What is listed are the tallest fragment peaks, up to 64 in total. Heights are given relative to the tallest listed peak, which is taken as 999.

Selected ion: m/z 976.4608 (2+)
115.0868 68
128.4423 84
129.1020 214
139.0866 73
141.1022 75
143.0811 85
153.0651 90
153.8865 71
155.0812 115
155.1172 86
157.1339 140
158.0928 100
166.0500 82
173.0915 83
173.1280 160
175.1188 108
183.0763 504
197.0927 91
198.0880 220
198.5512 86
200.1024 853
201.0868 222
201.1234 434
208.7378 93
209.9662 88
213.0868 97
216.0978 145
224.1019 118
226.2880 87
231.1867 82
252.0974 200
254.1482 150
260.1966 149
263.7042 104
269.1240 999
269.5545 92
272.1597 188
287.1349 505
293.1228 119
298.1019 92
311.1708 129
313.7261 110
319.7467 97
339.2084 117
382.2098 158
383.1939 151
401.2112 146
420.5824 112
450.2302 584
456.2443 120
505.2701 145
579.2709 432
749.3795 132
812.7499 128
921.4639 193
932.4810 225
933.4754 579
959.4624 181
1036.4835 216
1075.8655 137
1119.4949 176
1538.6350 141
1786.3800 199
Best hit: AQSLAEQTSDTAGLESSTR (prob. 0.90)
PTMs: none
Protein match: Transcriptional repressor NF-X1 (NFX1, Q12986)
Location: 121-139
Taxon: Homo sapiens
Observed mass: 1950.907 Da
Residues whose order the peaks leave open: A1-Q2, L4-S9, T11-A12, G13-L14, S16-T18
Peak identities: 269.1240 is b3-18, 200.1024 is b2, 450.2302 is y4, 287.1349 is b3, 183.0763 is b2-17, 201.1234 is internal-SL, 579.2709 is y5, 201.0868 is internal-AE, 198.0880 is internal-QS-18, 1036.4835 is y10, 921.4639 is y9, 272.1597 is internal-SLA, 173.1280 is internal-SL-28, 382.2098 is b4-18, 383.1939 is b4-17, 254.1482 is internal-SLA-18, 216.0978 is internal-QS, 749.3795 is y7, 155.0812 is internal-TA-18, 175.1188 is y1, 158.0928 is y1-17, 173.0915 is internal-TA

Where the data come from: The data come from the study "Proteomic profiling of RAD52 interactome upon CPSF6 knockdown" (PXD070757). The sample under study is from Homo sapiens. Conditions of this sample: strain: HEK293T; material: cells; genotype: control shRNA; treatment: RAD52-FLAG bait; extract: anti-FLAG immunoprecipitation. Digestion enzyme: trypsin. MS2 spectra: HCD, acquired on Q Exactive.